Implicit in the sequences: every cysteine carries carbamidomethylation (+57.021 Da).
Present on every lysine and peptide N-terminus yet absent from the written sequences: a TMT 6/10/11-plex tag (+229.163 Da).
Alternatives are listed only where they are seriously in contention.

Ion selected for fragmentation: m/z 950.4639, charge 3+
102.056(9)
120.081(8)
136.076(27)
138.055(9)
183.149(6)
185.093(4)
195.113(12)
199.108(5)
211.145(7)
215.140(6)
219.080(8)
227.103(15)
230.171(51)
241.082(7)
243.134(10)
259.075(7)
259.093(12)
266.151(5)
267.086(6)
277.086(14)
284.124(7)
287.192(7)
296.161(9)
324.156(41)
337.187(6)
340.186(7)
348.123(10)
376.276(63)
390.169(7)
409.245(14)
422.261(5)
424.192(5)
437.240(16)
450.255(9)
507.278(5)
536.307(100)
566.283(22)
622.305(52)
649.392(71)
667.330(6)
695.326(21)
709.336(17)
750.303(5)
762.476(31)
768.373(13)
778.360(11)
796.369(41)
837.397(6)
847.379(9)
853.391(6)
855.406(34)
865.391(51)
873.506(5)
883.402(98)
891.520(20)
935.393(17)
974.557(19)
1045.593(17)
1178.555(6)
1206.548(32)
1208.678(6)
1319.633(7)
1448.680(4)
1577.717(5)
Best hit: GYGDSSSPPEIEEYAM[Oxidation]ELLCK
Reliability: secure, 99%
Modifications: oxidation on M16
Mass error: +5.1 ppm
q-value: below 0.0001
Taxon: Mus musculus
Observed mass: 2848.370 Da
Peaks accounted for: Imm-E = 102.056 | Imm-Y = 136.076 | internal SP = 185.093 | internal PP = 195.113 | internal PE-CO = 199.108 | internal EI-CO = 215.140 | internal AM[Oxidation] = 219.080 | internal PE = 227.103 | tag ion = 230.171 | internal EE-H2O = 241.082 | internal EI = 243.134 | internal M[Oxidation]E-H2O = 259.075 | internal EE = 259.093 | internal M[Oxidation]E = 277.086 | b1 = 287.192 | internal PPE = 324.156 | internal PEI = 340.186 | internal AM[Oxidation]E = 348.123 | y1 = 376.276 | internal M[Oxidation]EL = 390.169 | a2 = 422.261 | internal PPEI = 437.240 | b2 = 450.255 | b3 = 507.278 | y2 = 536.307 | internal PPEIE = 566.283 | b4 = 622.305 | y3 = 649.392 | internal PPEIEE = 695.326 | b5 = 709.336 | y4 = 762.476 | a6 = 768.373 | b6-H2O = 778.360 | b6 = 796.369 | a7 = 855.406 | b7-H2O = 865.391 | y5-H2O = 873.506 | b7 = 883.402 | y5 = 891.520 | y6-CH4SO = 974.557 | y7-CH4SO = 1045.593 | a10 = 1178.555 | b10 = 1206.548 | b11 = 1319.633 | b12 = 1448.680 | b13 = 1577.717

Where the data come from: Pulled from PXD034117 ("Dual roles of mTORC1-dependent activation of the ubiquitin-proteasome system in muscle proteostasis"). Sample origin: Mus musculus. Experimental condition: material: skeletal muscle. Protein cleavage by trypsin. Acquisition was done on Q Exactive HF.